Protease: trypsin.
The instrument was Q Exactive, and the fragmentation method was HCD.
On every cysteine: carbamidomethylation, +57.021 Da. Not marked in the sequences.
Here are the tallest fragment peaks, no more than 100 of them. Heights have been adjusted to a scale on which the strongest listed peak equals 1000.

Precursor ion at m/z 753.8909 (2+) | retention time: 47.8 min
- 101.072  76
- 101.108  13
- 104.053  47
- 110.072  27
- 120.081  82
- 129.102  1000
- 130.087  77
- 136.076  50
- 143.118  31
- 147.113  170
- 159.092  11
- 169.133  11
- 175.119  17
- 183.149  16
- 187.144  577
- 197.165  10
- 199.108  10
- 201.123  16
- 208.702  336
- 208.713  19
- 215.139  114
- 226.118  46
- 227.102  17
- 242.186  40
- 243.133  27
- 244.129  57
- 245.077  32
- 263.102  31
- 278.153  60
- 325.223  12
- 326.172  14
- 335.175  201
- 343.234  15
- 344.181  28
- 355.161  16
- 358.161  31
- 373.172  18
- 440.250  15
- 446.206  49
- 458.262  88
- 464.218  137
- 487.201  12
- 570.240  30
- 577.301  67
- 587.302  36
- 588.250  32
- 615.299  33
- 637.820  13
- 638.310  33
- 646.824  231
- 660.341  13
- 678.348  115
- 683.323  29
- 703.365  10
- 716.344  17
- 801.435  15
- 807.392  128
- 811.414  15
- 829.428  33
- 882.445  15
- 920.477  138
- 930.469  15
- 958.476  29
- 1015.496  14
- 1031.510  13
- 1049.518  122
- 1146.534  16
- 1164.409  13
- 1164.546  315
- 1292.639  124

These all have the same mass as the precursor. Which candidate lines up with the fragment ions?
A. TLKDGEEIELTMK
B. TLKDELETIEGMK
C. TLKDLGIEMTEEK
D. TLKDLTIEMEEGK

TLKDELETIEGMK, candidate B. How many b and y ions does each candidate match? 11 for A, 19 for B, 9 for C and 9 for D.

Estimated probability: 99%
Fragment annotation: 147.113 (y1) | 278.153 (y2) | 335.175 (y3) | 464.218 (y4) | 577.301 (y5) | 678.348 (y6) | 807.392 (y7) | 920.477 (y8) | 1049.518 (y9) | 1164.546 (y10) | 1292.639 (y11) | 646.824 (y11^2) | 703.365 (y12^2) | 215.139 (b2) | 343.234 (b3) | 458.262 (b4) | 587.302 (b5) | 829.428 (b7) | 930.469 (b8) | 129.102 (y1-18) | 130.087 (y1-17) | 446.206 (y4-18) | 660.341 (y6-18) | 1031.510 (y9-18) | 1146.534 (y10-18) | 637.820 (y11-18^2) | 638.310 (y11-17^2) | 325.223 (b3-18) | 440.250 (b4-18) | 811.414 (b7-18) | 187.144 (a2) | 801.435 (a7) | 242.186 (LK internal) | 243.133 (EL internal) | 244.129 (KD internal) | 245.077 (DE internal) | 326.172 (LET-18 internal) | 344.181 (LET internal) | 355.161 (KDE-18 internal) | 358.161 (DEL internal) | 373.172 (KDE internal) | 487.201 (DELE internal) | 101.108 (Imm-K) | 104.053 (Imm-M)